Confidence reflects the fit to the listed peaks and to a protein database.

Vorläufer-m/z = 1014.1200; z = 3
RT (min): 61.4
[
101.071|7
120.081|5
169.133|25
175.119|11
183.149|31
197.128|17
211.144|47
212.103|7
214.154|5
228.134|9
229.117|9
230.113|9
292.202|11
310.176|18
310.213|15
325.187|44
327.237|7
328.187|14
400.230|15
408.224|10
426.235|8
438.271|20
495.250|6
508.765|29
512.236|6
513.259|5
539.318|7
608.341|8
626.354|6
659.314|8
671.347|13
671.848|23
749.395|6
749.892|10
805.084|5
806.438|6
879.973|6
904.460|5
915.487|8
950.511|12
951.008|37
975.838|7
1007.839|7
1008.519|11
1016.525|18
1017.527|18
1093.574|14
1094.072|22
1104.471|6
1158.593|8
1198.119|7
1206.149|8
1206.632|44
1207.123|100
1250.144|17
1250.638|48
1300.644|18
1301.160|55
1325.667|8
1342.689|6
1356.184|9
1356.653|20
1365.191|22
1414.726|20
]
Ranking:
1. [+43.0058]-VSVINTVDTSHEDMIHDAQMDYYGTR	unlikely, 30%
2. EGGAGGGFGSPM[+15.9949]DIFDMFFGGGGRMQRER picked at isotope +1	unlikely, 5%
Different peptides fit this precursor.
Interpreted peaks for the first candidate: y_1 (175.119) | y_5 (659.314) | y_9 (1104.471) | b_2 (230.113) | b_2-H2O (212.103) | immonium Q (101.071)

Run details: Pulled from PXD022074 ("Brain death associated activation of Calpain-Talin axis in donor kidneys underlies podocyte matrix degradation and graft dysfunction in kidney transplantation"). Sample: Homo sapiens. Proteolysis was carried out with trypsin. Run on Q Exactive HF.